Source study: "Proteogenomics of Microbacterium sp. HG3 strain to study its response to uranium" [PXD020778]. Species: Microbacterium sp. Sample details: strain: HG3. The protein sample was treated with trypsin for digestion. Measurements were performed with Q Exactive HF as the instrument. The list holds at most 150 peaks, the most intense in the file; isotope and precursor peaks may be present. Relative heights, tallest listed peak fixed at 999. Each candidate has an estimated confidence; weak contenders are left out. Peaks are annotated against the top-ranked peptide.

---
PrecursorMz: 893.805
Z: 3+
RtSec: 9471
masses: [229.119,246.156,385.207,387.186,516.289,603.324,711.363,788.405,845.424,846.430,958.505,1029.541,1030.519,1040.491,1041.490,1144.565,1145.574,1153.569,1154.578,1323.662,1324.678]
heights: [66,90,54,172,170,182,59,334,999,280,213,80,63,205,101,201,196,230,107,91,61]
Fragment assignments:
m/z 246.156: y2 +AR
m/z 516.289: y5 +GNV
m/z 603.324: y6 +S
m/z 788.405: y8 +GQ
m/z 845.424: y9 +G
m/z 958.505: y10 +I
m/z 1029.541: y11 +A
m/z 1144.565: y12 +D
m/z 387.186: b4
m/z 711.363: b8
m/z 1040.491: b11 +DDV
m/z 1153.569: b12 +I
m/z 1323.662: b14 +LG
m/z 229.119: internal ID
m/z 385.207: internal GVID
m/z 846.430: y9 isotope
m/z 1041.490: b11 isotope
m/z 1145.574: y12 isotope
m/z 1154.578: b12 isotope
Interpretation: TGIDPGAVDDVILGVIDAIGGQSGNVAR (0.90)
Molecular formula: C114H191N33O41
Monoisotopic mass: 2678.3875 Da
Matched intensity: 97%
Bonds covered: 13 of 27
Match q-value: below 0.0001